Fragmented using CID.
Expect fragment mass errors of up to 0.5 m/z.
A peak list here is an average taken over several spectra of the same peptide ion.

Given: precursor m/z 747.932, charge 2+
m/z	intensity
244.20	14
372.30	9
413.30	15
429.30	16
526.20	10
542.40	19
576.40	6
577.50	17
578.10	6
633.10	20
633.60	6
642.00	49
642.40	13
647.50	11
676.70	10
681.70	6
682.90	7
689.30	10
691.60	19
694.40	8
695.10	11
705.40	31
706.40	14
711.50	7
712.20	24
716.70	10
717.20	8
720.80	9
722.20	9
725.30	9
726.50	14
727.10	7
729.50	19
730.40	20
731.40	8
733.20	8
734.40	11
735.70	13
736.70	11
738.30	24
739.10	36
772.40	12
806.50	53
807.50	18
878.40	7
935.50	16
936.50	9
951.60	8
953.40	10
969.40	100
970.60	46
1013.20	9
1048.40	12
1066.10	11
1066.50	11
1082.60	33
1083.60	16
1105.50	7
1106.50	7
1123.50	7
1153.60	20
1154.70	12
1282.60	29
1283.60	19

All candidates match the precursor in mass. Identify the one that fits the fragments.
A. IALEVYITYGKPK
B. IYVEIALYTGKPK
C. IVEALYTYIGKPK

C fits best. Matches among the b and y ions: 10 for A, 8 for B and 19 for C.

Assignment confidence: 0.99
Assigned peaks:
m/z 244.20: y2
m/z 372.30: y3
m/z 413.30: b4
m/z 429.30: y4
m/z 526.20: b5
m/z 542.40: y5
m/z 577.50: y10++
m/z 642.00: y11++
m/z 689.30: b6
m/z 691.60: y12++
m/z 705.40: y6
m/z 706.40: y6 M+1
m/z 739.10: precursor-H2O++
m/z 772.40: b7-H2O
m/z 806.50: y7
m/z 807.50: y7 M+1
m/z 935.50: b8-H2O
m/z 936.50: b8-H2O M+1
m/z 951.60: y8-H2O
m/z 953.40: b8
m/z 969.40: y8
m/z 970.60: y8 M+1
m/z 1066.50: b9
m/z 1082.60: y9
m/z 1083.60: y9 M+1
m/z 1105.50: b10-H2O
m/z 1123.50: b10
m/z 1153.60: y10
m/z 1154.70: y10 M+1
m/z 1282.60: y11
m/z 1283.60: y11 M+1